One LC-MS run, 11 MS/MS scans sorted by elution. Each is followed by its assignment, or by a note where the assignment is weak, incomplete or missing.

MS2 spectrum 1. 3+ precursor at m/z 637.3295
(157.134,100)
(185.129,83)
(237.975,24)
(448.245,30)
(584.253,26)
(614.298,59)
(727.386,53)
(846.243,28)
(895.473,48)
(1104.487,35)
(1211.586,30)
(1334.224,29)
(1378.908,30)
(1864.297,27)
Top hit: AIVAESKN[+0.9840]GGSPALNNNPR
Match confidence: probable
Close rivals: none in contention
Interpreted peaks: 614.298 y5, 727.386 y6, 895.473 y8, 448.245 y8²⁺, 1211.586 y12, 185.129 b2, 157.134 a2

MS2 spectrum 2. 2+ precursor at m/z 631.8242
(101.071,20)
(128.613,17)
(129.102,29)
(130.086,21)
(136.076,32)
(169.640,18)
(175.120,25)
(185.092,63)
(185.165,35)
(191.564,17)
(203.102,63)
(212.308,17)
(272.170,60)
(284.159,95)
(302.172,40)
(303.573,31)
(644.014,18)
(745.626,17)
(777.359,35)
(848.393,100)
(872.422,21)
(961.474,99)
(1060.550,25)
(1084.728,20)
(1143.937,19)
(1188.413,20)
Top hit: TTVLAM[+31.9898]DQVPR
Match confidence: probable
Close rivals: none in contention
Interpreted peaks: 175.120 y1, 272.170 y2, 777.359 y6, 848.393 y7, 961.474 y8, 1060.550 y9, 203.102 b2, 302.172 b3, 185.092 b2-H2O, 284.159 b3-H2O, 101.071 imm(Q)

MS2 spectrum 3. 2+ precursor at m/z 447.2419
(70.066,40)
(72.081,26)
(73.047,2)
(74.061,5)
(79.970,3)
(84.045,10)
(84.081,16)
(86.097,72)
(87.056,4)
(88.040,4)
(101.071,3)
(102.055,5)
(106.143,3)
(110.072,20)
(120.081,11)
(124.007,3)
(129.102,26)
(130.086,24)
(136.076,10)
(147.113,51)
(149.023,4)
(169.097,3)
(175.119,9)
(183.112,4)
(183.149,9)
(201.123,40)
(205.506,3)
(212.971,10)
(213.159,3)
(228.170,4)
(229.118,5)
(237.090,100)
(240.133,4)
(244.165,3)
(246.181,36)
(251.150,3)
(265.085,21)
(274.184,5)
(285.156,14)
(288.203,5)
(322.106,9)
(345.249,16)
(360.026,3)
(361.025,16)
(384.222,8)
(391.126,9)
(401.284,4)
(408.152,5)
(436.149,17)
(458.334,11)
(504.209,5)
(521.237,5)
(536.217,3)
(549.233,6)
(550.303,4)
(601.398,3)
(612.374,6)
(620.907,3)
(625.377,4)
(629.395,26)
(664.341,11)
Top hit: C[+47.9847]LGNIVVK
Match confidence: probable
Close rivals: none in contention
Interpreted peaks: 147.113 y1, 246.181 y2, 345.249 y3, 458.334 y4, 629.395 y6, 265.085 b2, 322.106 b3, 436.149 b4, 549.233 b5, 129.102 y1-H2O, 130.086 y1-NH3, 228.170 y2-H2O, 612.374 y6-NH3, 124.007 a1, 237.090 a2, 408.152 a4, 521.237 a5, 213.159 IV internal, 285.156 LGN internal, 384.222 GNIV internal, 72.081 imm(V), 84.081 imm(K-NH3), 86.097 imm(L/I), 87.056 imm(N)

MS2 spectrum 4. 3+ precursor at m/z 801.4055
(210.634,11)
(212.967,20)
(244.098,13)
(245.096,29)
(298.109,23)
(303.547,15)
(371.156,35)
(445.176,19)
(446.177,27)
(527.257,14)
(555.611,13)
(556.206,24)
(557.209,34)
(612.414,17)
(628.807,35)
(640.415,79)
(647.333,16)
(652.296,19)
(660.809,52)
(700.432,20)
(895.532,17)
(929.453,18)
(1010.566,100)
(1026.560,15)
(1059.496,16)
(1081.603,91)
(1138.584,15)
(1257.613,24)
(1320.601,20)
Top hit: unidentified

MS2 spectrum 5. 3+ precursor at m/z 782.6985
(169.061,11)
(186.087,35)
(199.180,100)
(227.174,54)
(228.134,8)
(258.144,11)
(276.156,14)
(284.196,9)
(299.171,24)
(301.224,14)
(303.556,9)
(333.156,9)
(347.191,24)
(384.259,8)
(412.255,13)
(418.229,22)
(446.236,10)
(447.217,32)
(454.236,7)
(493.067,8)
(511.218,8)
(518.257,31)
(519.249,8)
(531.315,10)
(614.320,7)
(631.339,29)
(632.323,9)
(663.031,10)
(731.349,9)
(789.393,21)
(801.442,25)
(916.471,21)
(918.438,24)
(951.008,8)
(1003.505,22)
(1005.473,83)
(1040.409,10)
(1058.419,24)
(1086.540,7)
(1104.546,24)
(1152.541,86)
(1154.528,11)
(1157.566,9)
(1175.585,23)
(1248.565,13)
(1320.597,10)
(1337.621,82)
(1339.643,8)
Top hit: SSSGGYGGGYGGALATSDGLLAGNEK
Match confidence: probable
Close rivals: none in contention
Interpreted peaks: 276.156 y2, 447.217 y4, 518.257 y5, 631.339 y6, 801.442 y8, 916.471 y9, 1003.505 y10, 1104.546 y11, 1175.585 y12, 1058.419 b13, 258.144 y2-H2O, 614.320 y6-NH3, 1086.540 y11-H2O, 1157.566 y12-H2O, 1005.473 y22-H2O²⁺, 1040.409 b13-H2O, 186.087 GGA internal, 284.196 GLL internal, 299.171 GGAL internal

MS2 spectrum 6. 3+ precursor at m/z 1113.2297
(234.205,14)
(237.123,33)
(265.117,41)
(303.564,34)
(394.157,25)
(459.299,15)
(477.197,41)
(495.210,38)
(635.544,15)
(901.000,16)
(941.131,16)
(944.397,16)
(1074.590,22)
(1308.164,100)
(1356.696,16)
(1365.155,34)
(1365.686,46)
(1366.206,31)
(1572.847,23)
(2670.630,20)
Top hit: TYETINPTDGSALC[+71.0371]QVSLAQVSDVDKAVAAAK picked at isotope +1
Match confidence: possible
Close rivals: TYETIN[+0.9840]PTDGSALC[+71.0371]QVSLAQVSDVDKAVAAAK (unlikely)
Either deamidation, or the instrument picked a heavier isotope.
Interpreted peaks for the first candidate: 459.299 y5, 1074.590 y11, 1572.847 y16, 1308.164 y26²⁺, 265.117 b2, 394.157 b3, 495.210 b4, 1356.696 y27-NH3²⁺, 477.197 b4-H2O, 237.123 a2

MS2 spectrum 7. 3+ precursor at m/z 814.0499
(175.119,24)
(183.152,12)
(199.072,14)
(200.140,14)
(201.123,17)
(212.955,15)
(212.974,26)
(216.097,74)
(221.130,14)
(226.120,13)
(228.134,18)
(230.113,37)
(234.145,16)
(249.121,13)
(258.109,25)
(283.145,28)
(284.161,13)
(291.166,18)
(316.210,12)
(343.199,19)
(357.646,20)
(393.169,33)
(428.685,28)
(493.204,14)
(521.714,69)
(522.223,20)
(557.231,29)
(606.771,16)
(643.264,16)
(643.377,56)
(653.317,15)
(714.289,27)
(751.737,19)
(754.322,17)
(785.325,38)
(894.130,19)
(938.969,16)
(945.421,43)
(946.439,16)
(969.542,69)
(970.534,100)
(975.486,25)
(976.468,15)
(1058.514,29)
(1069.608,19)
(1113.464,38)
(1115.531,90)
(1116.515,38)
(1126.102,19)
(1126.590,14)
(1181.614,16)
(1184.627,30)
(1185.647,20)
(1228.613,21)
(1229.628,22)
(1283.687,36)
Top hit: PC[+71.0371]GDAQAAAEGAVLGLYEYDDLK
Match confidence: probable
Close rivals: none in contention
Interpreted peaks: 653.317 y5, 945.421 y7, 1058.514 y8, 1115.531 y9, 1228.613 y10, 714.289 b7, 785.325 b8, 1113.464 b12

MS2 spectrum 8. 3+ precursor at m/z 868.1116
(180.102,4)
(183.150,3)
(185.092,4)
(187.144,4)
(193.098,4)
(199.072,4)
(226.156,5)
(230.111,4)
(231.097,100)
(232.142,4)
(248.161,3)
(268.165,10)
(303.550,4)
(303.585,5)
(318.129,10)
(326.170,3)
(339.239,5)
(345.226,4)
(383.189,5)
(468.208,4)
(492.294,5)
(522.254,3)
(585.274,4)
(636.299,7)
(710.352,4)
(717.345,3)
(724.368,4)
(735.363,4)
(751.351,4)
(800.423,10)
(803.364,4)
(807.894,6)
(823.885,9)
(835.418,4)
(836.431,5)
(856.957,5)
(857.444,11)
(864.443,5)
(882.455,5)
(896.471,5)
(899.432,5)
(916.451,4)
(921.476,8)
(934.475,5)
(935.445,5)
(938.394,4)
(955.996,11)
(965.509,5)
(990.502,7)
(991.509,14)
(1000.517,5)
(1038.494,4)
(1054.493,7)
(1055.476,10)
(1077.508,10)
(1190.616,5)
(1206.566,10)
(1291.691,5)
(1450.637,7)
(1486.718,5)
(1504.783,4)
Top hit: IGPVEVESALAEHPAVLESAVVSSPD
Match confidence: probable
Close rivals: none in contention
Interpreted peaks: 231.097 y2, 318.129 y3, 896.471 y18²⁺, 268.165 b3, 882.455 b9, 800.423 b16²⁺, 856.957 b17²⁺, 921.476 b18²⁺, 1000.517 b20²⁺, 864.443 b9-H2O, 955.996 b19-H2O²⁺, 991.509 b20-H2O²⁺, 185.092 SP internal, 326.170 PVE internal, 383.189 GPVE internal

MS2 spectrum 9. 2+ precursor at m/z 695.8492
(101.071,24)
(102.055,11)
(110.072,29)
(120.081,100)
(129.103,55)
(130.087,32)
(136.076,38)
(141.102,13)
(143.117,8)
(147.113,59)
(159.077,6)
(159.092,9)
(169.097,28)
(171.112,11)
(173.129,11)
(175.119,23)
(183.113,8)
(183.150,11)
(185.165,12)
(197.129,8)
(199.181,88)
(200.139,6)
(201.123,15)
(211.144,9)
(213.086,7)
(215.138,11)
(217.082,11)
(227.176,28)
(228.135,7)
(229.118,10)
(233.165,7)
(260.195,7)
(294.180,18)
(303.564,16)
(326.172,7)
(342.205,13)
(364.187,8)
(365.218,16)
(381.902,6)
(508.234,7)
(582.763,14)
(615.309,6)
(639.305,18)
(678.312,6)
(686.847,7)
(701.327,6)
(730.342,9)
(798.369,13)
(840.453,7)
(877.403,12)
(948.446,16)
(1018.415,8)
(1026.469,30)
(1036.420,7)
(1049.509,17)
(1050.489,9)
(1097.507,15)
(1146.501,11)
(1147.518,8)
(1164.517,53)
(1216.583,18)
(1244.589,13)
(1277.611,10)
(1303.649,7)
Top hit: LLDTAFDLDAFK with a sodium ion in place of a proton (+21.982 Da) (unlocalised)
Match confidence: probable
Close rivals: none in contention
Interpreted peaks: 147.113 y1, 294.180 y2, 365.218 y3, 615.309 y5, 730.342 y6, 877.403 y7, 948.446 y8, 1049.509 y9, 1164.517 y10, 582.763 y10²⁺, 1277.611 y11, 639.305 y11²⁺, 227.176 b2, 342.205 b3, 1026.469 b9, 1097.507 b10, 1244.589 b11, 129.103 y1-H2O, 130.087 y1-NH3, 1146.501 y10-H2O, 199.181 a2, 1216.583 a11, 686.847 parent-H2O²⁺, 201.123 LD-CO internal, 217.082 DT internal, 229.118 LD internal, 120.081 imm(F)

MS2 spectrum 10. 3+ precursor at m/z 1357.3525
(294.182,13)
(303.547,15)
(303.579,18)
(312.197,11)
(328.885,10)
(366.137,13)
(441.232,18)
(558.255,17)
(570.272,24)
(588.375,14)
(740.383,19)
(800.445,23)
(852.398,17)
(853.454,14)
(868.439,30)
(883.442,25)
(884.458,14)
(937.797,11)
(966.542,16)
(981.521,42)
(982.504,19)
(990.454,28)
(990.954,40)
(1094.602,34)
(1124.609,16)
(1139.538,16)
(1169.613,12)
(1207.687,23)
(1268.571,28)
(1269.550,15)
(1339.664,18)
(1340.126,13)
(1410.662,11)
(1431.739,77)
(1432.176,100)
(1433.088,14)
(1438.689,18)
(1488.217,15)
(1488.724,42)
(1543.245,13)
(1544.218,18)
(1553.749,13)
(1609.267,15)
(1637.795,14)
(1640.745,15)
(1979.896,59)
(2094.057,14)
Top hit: IIPTLEEGLQLPSPTATSQ[+0.9840]LPLESDAVEC[+71.0371]LNYQHYK
Match confidence: likely
Close rivals: none in contention
Interpreted peaks: 852.398 y6, 1139.538 y8, 570.272 y8²⁺, 1268.571 y9, 1438.689 y11, 1640.745 y13, 1979.896 y16, 990.454 y16²⁺, 1340.126 y23²⁺, 1432.176 y25²⁺, 1488.724 y26²⁺, 1609.267 y28²⁺, 1637.795 y29²⁺, 853.454 b8, 966.542 b9, 1094.602 b10, 1207.687 b11, 1544.218 y27-NH3²⁺, 441.232 PTLE internal, 990.954 y16²⁺ iso1

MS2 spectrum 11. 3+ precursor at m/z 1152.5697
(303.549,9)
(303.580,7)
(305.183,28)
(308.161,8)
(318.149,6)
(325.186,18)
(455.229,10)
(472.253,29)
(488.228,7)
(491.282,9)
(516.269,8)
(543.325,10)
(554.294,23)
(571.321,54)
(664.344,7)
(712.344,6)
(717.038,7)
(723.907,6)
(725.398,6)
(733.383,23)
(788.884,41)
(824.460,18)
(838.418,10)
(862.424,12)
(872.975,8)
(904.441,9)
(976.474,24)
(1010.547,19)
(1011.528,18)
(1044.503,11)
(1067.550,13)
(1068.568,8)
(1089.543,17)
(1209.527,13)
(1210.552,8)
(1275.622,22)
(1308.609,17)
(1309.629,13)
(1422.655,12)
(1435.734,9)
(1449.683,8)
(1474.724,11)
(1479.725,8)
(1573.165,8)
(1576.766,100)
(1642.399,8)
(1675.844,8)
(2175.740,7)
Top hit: NPIFVPGVWGPYFSAM[+15.9949]VPGFWLNEGGQSVTGK picked at isotope +1
Match confidence: confident
Close rivals: none in contention
Interpreted peaks: 305.183 y3, 491.282 y5, 733.383 y8, 862.424 y9, 976.474 y10, 1089.543 y11, 1275.622 y12, 1479.725 y14, 1576.766 y15, 788.884 y15²⁺, 1675.844 y16, 838.418 y16²⁺, 325.186 b3, 472.253 b4, 571.321 b5, 725.398 b7, 824.460 b8, 1010.547 b9, 1067.550 b10, 1474.724 b13, 308.161 b3-NH3, 455.229 b4-NH3, 554.294 b5-NH3, 543.325 a5, 318.149 AM[+15.9949]V internal, 488.228 PGFW internal

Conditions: organism=Bos taurus. The sample: strain: German Holstein; material: kidney cortex and medulla; medium: total mixed ration, 15% crude protein. Peptides were generated by digestion with trypsin. The instrument in this experiment was Q Exactive HF.